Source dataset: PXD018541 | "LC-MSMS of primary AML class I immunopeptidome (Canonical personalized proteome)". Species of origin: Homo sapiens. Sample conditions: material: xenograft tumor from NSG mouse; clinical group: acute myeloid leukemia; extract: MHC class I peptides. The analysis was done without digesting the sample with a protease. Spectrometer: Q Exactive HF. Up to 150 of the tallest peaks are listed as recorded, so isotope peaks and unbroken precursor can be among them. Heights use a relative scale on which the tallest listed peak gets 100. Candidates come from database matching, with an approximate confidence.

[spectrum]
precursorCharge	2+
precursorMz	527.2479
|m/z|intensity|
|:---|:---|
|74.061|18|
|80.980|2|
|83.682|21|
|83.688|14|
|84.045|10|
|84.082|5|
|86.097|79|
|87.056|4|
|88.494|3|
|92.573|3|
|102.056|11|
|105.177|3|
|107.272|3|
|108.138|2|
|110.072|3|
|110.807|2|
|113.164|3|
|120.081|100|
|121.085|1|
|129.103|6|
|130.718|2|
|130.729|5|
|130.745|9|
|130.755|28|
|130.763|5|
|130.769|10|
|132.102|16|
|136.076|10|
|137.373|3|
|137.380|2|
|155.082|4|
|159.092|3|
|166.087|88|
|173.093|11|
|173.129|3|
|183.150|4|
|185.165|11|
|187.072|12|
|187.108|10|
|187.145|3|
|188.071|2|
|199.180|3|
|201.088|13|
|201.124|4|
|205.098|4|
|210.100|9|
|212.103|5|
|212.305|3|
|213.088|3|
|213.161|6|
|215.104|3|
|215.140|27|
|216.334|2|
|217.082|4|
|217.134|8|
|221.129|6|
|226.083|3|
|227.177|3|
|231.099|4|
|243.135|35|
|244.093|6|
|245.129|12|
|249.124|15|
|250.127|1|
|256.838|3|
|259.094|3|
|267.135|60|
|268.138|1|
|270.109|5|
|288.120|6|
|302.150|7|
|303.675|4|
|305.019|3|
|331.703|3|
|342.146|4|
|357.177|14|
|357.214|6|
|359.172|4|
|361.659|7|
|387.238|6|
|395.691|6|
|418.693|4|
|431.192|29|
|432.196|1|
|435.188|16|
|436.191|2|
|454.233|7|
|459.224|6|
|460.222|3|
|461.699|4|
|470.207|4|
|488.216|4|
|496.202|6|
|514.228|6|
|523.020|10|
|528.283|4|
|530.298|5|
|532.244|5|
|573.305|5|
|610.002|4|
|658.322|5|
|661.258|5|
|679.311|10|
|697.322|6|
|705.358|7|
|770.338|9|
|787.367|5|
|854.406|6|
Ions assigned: y1 = 166.087, y2 = 267.135, y6 = 697.322, b2 = 243.135, b3 = 357.177, b4 = 454.233, b6 = 658.322, b7 = 787.367, y2-18 = 249.124, y4-18 = 435.188, y6-18 = 679.311, b7-17 = 770.338, a2 = 215.140, int GE = 187.072, int FG = 205.098, int NP = 212.103, int ET-18 = 213.088, int PF-28 = 217.134, int EN-18 = 226.083, int ET = 231.099, int EN = 244.093, int PF = 245.129, int GET-18 = 270.109, int GET = 288.120, int PFG = 302.150, int NPF = 359.172, int PFGE = 431.192, int ENPF = 488.216, int PFGET = 532.244, immonium T = 74.061, immonium E-18 = 84.045, immonium L/I = 86.097, immonium N = 87.056, immonium E = 102.056, immonium F = 120.081, immonium F 13C = 121.085, y2-18 13C = 250.127, y2 13C = 268.138, int PFGE 13C = 432.196, y4-18 13C = 436.191
Candidate sequences:
1. IENPFGETF | 99%
PTMs: none; Elemental formula: C49H68N10O16; Monoisotopic mass: 1052.4815 Da; Intensity explained: 62%; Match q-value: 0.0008; Source protein: Inner nuclear membrane protein Man1 (LEMD3, Q9Y2U8); Protein positions: 508-516; Precursor neutral mass: 1052.481 Da